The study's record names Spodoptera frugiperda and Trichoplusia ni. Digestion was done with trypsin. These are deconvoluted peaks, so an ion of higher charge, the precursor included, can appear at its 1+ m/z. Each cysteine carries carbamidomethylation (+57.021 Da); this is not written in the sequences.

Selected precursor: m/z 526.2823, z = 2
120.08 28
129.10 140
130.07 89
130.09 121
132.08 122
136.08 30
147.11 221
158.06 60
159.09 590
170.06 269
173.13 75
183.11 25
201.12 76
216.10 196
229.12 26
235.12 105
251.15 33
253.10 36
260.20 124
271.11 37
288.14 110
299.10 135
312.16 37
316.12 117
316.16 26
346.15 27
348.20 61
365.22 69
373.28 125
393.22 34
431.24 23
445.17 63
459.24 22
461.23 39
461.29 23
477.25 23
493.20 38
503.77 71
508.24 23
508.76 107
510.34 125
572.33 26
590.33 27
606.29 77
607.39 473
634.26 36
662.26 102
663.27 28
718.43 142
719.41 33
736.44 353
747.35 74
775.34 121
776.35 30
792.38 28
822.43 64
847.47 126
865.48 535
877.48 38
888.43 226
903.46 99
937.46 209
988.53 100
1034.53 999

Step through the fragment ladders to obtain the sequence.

The precursor at m/z 526.2823, charge 2+, has a neutral mass of 1050.550 Da.

y ladder, read from the C-terminal end, beginning with water plus a proton (19.018):
y1 147.11: +128.09 = K
y2 260.20: +113.09 = L/I
y3 373.28: +113.08 = L/I
y4 510.34: +137.06 = H
y5 607.39: +97.05 = P
y6 736.44: +129.05 = E
y7 865.48: +129.04 = E
Last y ion to MH+: 186.08 = W

We match the spectrum to WEEPHLLK, calculated mass 1050.550 Da. The steps do not tell L from I, so the letters chosen there are not shown by the ladders.

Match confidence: high, 99%
Fragment matches:
| m/z | ion |
|---|---|
| 129.10 | y1-H2O+ |
| 130.09 | y1-NH3+ |
| 147.11 | y1+ |
| 159.09 | W immonium |
| 235.12 | int PH |
| 251.15 | int HL |
| 260.20 | y2+ |
| 288.14 | a2+ |
| 348.20 | int PHL |
| 373.28 | y3+ |
| 445.17 | b3+ |
| 493.20 | int EEPH |
| 510.34 | y4+ |
| 607.39 | y5+ |
| 718.43 | y6-H2O+ |
| 719.41 | y6-NH3+ |
| 736.44 | y6+ |
| 847.47 | y7-H2O+ |
| 865.48 | y7+ |